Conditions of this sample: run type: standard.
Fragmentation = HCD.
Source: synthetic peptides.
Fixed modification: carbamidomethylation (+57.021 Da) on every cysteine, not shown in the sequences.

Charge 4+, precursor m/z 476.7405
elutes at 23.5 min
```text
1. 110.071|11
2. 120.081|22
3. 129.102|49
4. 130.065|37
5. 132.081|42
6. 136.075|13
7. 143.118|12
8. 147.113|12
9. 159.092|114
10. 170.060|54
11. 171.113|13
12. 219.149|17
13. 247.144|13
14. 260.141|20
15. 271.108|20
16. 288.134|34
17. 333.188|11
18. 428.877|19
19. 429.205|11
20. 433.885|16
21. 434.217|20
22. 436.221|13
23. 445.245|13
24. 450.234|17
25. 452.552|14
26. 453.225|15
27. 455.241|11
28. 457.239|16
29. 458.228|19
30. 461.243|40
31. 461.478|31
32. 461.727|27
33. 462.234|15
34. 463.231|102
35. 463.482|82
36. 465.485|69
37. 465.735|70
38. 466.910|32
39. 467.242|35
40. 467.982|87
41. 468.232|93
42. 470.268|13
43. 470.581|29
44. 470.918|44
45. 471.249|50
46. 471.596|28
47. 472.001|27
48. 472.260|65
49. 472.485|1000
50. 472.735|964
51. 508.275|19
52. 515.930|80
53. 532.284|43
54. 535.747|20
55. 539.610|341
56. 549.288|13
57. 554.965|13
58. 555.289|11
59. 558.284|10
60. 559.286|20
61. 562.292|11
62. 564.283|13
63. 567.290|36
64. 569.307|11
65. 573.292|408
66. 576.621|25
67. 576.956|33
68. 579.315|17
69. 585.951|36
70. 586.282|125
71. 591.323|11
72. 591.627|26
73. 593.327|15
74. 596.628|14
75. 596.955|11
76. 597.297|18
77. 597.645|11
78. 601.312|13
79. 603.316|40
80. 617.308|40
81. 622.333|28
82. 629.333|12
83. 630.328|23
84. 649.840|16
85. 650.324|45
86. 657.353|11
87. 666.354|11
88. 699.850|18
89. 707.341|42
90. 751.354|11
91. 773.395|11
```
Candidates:
* WTAFVKTENSHAAQSAR (very strong)
Backbone bonds with an ion: 11 of 16
Precursor neutral mass: 1902.933 Da
Residues whose order the peaks leave open: E8-H11, S15-R17
Assignments: 472.485 = prec-NH3++++ | 472.735 = prec-NH3++++ 13C | 573.292 = y16+++ | 539.610 = y15+++ | 586.282 = y11++ | 159.092 = immonium W | 515.930 = y14+++ | 650.324 = y12++ | 532.284 = y5+ | 603.316 = y6+ | 461.243 = y4+ | 467.242 = y13+++ 13C | 288.134 = b2+ | 466.910 = y13+++ | 120.081 = immonium F | 434.217 = y12+++ 13C | 260.141 = a2+ | 535.747 = y10++ | 458.228 = b12+++ | 699.850 = y13++ | 219.149 = internal FV-CO | 433.885 = y12+++ | 462.234 = y9-H2O++ | 247.144 = internal FV | 110.071 = immonium H | 333.188 = y3+ | 773.395 = y14++